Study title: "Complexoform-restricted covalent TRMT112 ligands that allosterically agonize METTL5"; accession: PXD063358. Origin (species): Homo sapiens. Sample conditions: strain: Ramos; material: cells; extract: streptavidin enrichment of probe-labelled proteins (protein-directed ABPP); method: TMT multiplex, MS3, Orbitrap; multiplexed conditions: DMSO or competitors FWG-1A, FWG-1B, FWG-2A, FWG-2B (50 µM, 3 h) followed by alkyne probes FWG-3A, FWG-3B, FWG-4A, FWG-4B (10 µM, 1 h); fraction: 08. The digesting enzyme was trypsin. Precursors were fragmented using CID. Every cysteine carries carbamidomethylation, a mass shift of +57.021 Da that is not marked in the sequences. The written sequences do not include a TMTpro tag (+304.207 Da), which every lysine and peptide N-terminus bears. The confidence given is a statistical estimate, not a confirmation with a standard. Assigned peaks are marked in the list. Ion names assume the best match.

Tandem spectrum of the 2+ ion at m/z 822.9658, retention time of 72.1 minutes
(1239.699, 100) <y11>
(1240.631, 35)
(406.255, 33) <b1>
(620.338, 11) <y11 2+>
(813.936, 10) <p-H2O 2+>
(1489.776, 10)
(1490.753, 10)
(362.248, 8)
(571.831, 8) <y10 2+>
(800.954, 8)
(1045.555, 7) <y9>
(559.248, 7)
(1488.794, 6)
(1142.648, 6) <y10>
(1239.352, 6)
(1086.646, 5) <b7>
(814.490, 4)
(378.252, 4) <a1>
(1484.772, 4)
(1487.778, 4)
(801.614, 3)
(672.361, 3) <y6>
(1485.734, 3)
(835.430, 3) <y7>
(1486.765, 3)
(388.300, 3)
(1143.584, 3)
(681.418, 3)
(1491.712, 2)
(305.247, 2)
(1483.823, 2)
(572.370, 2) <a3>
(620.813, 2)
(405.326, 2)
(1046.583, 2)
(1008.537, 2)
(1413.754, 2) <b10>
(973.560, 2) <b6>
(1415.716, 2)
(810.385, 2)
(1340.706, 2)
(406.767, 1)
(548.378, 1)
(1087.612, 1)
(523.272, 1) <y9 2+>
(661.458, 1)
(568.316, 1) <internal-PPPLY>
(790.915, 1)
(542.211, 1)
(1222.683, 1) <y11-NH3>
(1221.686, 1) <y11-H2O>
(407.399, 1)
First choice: TPPPLYLPTEGR 0.99
Monoisotopic mass: 1643.9207 Da; Error: -2.2 ppm; Share of listed intensity explained: 58%; Backbone bonds with an ion: 7 of 11; Protein match: Myocyte-specific enhancer factor 2B (MEF2B, Q02080); Residues: 196-207; Species: Homo sapiens